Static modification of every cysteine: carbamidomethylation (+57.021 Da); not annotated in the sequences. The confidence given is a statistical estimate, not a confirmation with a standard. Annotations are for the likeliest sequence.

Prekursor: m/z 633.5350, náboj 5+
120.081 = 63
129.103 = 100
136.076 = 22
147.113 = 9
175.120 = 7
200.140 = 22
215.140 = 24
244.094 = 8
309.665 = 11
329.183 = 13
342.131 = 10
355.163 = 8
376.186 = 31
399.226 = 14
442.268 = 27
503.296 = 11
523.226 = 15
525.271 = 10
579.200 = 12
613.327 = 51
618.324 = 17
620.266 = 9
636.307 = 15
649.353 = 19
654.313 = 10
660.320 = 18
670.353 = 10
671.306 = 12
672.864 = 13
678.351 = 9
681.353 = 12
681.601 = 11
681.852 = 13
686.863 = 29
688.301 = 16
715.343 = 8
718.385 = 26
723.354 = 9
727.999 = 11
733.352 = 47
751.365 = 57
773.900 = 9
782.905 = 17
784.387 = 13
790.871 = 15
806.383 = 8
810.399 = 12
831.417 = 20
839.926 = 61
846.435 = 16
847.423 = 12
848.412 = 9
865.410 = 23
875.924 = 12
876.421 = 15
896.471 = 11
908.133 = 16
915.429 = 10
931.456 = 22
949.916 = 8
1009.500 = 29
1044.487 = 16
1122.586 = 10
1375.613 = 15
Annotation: {"y1+ +K": 147.113, "y4+ +NNK": 503.296, "y5+ +D": 618.324, "y5++": 309.665, "y6+ +D": 733.352, "y7+ +I": 846.435, "y8+ +Y": 1009.500, "y9+ +I": 1122.586, "y12++ +GQK": 718.385, "y13++ +E": 782.905, "y14++ +N": 839.926, "y15++ +I": 896.471, "y23+++": 908.133, "b2+ +AK": 200.140, "b3+ +E": 329.183, "b4+ +L": 442.268, "b11++": 613.327, "b12++ +F": 686.863, "y1-H2O+": 129.103, "y6-H2O+": 715.343, "y13-H2O++": 773.900, "y14-NH3++": 831.417, "b12-NH3++": 678.351, "int TL": 215.140, "int NE": 244.094, "int DFI": 376.186, "Imm-F": 120.081, "Imm-Y": 136.076}
Sequences that fit:
* AKELPTLKDNDFINEGQKIYIDDNNKK - confident
Modified residues: none | Molecular formula: C139H223N37O47 | Theoretical neutral mass: 3162.6197 Da | Error: +6.0 ppm | Share of listed intensity explained: 59% | Bond coverage: 15 of 26 | Protein match: Phosphatidylinositol 5-phosphate 4-kinase type-2 alpha (PIP4K2A, P48426) | Organism: Homo sapiens | Observed mass: 3162.639 Da

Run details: The sample analysed here came from Homo sapiens. The enzyme used for digestion was trypsin. Peptides were fragmented with HCD.